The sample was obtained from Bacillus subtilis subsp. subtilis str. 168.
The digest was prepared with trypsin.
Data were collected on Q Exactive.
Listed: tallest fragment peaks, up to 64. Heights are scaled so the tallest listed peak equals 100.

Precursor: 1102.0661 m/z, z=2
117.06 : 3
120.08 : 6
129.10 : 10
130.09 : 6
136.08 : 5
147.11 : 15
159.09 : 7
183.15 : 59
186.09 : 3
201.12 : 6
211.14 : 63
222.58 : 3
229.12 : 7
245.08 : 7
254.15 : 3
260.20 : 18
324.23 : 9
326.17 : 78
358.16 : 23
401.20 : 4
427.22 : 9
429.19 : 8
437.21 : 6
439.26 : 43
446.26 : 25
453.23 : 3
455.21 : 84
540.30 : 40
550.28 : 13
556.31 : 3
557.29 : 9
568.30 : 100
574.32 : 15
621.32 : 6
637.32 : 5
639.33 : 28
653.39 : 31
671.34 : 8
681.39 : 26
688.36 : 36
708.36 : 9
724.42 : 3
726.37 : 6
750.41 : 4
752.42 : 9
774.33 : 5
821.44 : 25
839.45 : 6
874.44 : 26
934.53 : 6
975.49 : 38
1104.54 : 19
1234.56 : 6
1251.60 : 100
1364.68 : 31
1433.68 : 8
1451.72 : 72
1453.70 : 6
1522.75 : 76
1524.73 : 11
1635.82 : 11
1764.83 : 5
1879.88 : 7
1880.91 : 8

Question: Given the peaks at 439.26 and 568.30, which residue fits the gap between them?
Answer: That is a gap of 129.04, so it matches glutamate (E) (residue mass 129.04).

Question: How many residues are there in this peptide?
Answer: Peptide length = 19 residues.

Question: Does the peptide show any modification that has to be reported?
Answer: None.

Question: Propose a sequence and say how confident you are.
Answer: LPLDEIASIFETWNQGELK
Confidence in the match: near certain, 99%
Also possible: none in contention

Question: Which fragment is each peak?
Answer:
120.08 → imm. F
129.10 → y_1-H2O
130.09 → y_1-NH3
147.11 → y_1
159.09 → imm. W
183.15 → a_2
186.09 → int QG
201.12 → int SI
211.14 → b_2
229.12 → int LD
245.08 → int DE
260.20 → y_2
324.23 → b_3
326.17 → int PLD
358.16 → int LDE
401.20 → int EIAS
439.26 → b_4
446.26 → y_4
455.21 → int PLDE
540.30 → a_5
550.28 → b_5-H2O
556.31 → y_5-H2O
557.29 → y_5-NH3
568.30 → b_5
574.32 → y_5
639.33 → int PLDEIA
671.34 → y_6-NH3
681.39 → b_6
688.36 → y_6
726.37 → y_12^2
752.42 → b_7
821.44 → b_8-H2O
839.45 → b_8
874.44 → y_7
934.53 → b_9-H2O
975.49 → y_8
1104.54 → y_9
1234.56 → y_10-NH3
1251.60 → y_10
1364.68 → y_11
1451.72 → y_12
1522.75 → y_13
1635.82 → y_14
1879.88 → y_16

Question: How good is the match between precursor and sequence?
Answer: Taking 1102.0677 as the calculated m/z, the error equals -1.5 ppm.

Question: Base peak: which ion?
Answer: For m/z 568.30, the assignment is b_5: the first 5 residues (LPLDE), charge 1+.

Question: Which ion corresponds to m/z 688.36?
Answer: Identity of m/z 688.36: y_6 - the last 6 residues (NQGELK), charge 1+.